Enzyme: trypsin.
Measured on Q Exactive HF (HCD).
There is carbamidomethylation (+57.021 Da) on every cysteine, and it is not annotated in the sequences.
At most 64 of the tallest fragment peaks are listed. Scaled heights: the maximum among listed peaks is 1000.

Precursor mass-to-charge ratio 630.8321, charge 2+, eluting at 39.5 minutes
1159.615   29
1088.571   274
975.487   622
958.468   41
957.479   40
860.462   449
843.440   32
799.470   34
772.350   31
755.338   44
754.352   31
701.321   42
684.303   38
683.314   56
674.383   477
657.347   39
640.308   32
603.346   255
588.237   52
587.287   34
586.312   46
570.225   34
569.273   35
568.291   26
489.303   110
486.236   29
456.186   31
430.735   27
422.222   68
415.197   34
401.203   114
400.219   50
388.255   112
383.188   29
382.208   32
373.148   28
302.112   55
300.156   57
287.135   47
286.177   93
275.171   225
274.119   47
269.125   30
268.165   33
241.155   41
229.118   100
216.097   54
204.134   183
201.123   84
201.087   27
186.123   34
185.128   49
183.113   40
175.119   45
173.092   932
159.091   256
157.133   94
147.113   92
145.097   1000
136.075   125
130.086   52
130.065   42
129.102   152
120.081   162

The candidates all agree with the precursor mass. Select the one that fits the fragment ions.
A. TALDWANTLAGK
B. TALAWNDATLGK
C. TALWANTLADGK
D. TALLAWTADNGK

A, peptide TALDWANTLAGK. Matched b and y ions stand at 16 for A, 10 for B, 8 for C and 7 for D.

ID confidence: 99%
Fragment ions: y1 (147.113) | y2 (204.134) | y3 (275.171) | y4 (388.255) | y5 (489.303) | y6 (603.346) | y7 (674.383) | y8 (860.462) | y8++ (430.735) | y9 (975.487) | y10 (1088.571) | y11 (1159.615) | b2 (173.092) | b3 (286.177) | b4 (401.203) | b5 (587.287) | y1-H2O (129.102) | y1-NH3 (130.086) | y2-H2O (186.123) | y8-NH3 (843.440) | y8-NH3++ (422.222) | y9-H2O (957.479) | y9-NH3 (958.468) | b3-H2O (268.165) | b4-H2O (383.188) | b5-H2O (569.273) | b6-H2O (640.308) | b7-H2O (754.352) | b7-NH3 (755.338) | a2 (145.097) | internal AL-CO (157.133) | internal AL (185.128) | internal LD-CO (201.123) | internal NT (216.097) | internal LD (229.118) | internal ANT-H2O (269.125) | internal DW-CO (274.119) | internal ANT (287.135) | internal ALD (300.156) | internal DW (302.112) | internal DWA (373.148) | internal ANTL (400.219) | internal LDW (415.197) | internal ALDW (486.236) | imm(W) (159.091)